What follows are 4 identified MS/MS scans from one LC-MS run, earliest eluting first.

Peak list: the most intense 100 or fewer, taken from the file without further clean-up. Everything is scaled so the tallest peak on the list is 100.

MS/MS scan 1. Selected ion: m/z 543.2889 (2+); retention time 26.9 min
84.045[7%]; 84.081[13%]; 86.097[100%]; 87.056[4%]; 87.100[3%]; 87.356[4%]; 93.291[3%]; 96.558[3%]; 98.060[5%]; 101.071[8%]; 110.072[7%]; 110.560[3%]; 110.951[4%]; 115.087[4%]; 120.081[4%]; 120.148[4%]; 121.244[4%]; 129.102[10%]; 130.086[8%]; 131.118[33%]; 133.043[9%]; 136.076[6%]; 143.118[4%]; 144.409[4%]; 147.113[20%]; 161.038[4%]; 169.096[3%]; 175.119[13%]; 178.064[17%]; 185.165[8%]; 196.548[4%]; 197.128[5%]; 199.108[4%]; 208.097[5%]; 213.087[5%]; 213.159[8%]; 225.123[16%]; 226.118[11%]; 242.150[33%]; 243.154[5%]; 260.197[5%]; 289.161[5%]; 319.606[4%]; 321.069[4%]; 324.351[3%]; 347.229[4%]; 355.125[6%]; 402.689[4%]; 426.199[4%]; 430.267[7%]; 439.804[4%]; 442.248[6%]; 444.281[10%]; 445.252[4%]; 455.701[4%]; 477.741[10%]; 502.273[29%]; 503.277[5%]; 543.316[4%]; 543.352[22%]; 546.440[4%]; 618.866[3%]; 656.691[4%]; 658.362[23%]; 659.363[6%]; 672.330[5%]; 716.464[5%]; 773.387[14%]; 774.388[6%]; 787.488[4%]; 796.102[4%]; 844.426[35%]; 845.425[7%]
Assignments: 175.119 y1 | 289.161 y2 | 445.252 y4 | 502.273 y5 | 658.362 y7 | 773.387 y8 | 844.426 y9 | 242.150 b2 | 477.741 y10-H2O++ | 225.123 b2-NH3 | 84.045 imm(Q-NH3) | 86.097 imm(L/I) | 87.056 imm(N) | 101.071 imm(Q) | 87.100 imm(L/I) M+1 | 243.154 b2 M+1 | 503.277 y5 M+1 | 659.363 y7 M+1 | 774.388 y8 M+1 | 845.425 y9 M+1
Call: LQADGVGGVNR, near certain

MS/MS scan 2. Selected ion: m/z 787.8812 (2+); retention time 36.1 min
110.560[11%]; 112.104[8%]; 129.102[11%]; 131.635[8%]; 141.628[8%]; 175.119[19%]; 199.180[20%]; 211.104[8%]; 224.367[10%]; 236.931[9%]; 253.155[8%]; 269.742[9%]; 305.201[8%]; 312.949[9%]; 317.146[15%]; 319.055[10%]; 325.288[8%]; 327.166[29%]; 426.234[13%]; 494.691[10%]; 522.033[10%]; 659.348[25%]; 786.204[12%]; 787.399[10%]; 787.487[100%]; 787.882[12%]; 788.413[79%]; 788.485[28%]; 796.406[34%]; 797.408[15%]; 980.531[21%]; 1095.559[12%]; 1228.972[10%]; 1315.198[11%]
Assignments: 175.119 y1 | 659.348 y6 | 796.406 y7 | 980.531 y9 | 1095.559 y10 | 317.146 b3 | 787.882 p++ | 797.408 y7 M+1
Call: TNTYDAIHGQAIDR, very likely

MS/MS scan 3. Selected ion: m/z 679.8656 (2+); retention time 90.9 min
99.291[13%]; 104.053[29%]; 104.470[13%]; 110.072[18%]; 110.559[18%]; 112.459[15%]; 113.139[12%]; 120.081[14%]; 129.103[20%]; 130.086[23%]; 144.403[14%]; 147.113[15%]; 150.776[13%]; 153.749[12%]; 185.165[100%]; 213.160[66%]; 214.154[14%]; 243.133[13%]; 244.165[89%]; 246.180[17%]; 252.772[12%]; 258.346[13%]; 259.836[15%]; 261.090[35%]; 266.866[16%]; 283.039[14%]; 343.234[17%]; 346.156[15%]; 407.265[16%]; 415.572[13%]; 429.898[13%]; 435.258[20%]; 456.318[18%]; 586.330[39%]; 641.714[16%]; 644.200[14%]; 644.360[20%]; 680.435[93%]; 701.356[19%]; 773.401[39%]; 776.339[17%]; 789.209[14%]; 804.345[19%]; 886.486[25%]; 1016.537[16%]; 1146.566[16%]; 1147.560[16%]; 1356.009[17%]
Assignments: 147.113 y1 | 244.165 y2 | 343.234 y3 | 644.360 y6 | 773.401 y7 | 886.486 y8 | 1146.566 y10 | 213.160 b2 | 586.330 b5 | 129.103 y1-H2O | 130.086 y1-NH3 | 185.165 a2 | 243.133 int(EL) | 261.090 int(ME) | 104.053 imm(M) | 1147.560 y10 M+1
Call: IVMELESDVVPK, near certain

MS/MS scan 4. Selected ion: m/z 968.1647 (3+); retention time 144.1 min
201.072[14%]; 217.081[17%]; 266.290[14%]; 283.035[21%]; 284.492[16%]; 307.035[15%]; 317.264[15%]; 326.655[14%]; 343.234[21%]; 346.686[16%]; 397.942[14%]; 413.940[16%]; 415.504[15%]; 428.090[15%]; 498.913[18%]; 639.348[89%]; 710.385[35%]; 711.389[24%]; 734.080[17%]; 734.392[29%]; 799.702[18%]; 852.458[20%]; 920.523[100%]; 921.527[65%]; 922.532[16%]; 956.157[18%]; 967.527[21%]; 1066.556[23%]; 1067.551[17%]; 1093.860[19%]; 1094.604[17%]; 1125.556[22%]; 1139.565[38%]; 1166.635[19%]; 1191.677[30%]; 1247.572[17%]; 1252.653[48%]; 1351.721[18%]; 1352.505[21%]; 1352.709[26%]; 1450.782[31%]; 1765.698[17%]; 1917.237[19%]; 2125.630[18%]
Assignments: 639.348 y5 | 710.385 y6 | 920.523 y8 | 1191.677 y11 | 1352.709 y26++ | 852.458 b8 | 1066.556 b10 | 346.686 y6-H2O++ | 711.389 y6 M+1 | 921.527 y8 M+1 | 922.532 y8 M+2 | 1067.551 b10 M+1
Call: TPNQLNLAVDVGC[Carbamidomethyl]GSGQGTIPLAPFFTK, very likely

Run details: The sample was prepared from Sparus aurata. The sample: material: liver; trial: hypoxia; time: 48 h. Peptides were produced with trypsin as the protease. Measured on Q Exactive.